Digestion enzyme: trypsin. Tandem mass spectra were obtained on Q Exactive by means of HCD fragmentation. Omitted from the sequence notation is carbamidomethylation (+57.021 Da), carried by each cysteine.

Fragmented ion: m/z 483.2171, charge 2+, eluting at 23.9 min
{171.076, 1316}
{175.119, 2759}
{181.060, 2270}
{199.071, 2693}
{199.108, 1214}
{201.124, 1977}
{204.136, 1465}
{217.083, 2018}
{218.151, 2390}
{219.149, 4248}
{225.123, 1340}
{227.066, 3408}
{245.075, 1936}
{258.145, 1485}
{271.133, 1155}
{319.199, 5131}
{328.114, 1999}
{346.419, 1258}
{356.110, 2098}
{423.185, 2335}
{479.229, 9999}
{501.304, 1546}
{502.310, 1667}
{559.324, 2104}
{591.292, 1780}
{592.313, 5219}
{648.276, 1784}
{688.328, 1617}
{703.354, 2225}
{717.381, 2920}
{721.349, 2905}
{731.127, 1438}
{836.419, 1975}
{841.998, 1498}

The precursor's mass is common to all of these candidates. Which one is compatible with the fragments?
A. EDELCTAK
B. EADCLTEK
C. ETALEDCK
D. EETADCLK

Best fit: A

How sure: 99%
Ions assigned:
y2: 218.15
y3: 319.20
y4: 479.23
y5: 592.31
y6: 721.35
b2: 245.08
y2-17: 201.12
b2-18: 227.07
b3-18: 356.11
a2: 217.08